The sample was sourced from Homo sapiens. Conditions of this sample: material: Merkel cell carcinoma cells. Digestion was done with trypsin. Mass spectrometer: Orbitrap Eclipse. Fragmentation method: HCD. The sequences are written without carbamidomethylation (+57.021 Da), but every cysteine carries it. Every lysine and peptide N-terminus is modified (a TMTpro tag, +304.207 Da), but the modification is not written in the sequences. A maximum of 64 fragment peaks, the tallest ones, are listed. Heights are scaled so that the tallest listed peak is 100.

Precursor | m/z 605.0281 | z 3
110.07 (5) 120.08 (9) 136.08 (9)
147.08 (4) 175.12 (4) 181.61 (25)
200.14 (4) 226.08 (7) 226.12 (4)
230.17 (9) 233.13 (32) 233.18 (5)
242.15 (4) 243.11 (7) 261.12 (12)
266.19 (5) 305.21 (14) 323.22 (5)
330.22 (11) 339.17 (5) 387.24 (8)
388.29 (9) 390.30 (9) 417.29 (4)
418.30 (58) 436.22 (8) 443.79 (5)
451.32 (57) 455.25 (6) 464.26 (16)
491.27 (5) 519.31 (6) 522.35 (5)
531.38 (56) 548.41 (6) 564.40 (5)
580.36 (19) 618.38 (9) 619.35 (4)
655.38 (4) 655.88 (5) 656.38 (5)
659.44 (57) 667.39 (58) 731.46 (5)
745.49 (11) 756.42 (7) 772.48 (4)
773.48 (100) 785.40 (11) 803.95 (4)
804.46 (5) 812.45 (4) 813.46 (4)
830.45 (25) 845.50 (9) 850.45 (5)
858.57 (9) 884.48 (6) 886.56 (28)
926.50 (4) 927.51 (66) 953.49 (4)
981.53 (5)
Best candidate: LLQNLPYSEK
Confidence: almost certain, 99%
Other possibilities: none in contention
Modified residues: only the fixed ones | Elemental formula: C71[13C]14H139N15[15N]4O23 | Share of listed intensity explained: 72% | Backbone bonds with an ion: 9 of 9 | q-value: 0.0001 | From protein: Structural maintenance of chromosomes protein 5 (SMC5, Q8IY18) | Residues the ladder does not order: none
Fragment assignments:
451.32 y1 +K
580.36 y2 +E
667.39 y3 +S
830.45 y4 +Y
927.51 y5 +P
464.26 y5²⁺
418.30 b1 +L
531.38 b2 +L
659.44 b3 +Q
773.48 b4 +N
886.56 b5 +L
812.45 y4-H2O
455.25 y5-H2O²⁺
390.30 a1
745.49 a4
858.57 a5
233.13 PY-CO internal
242.15 LQ internal
243.11 QN internal
261.12 PY internal
136.08 immonium Y
305.21 cleaved tag
813.46 y4-H2O iso1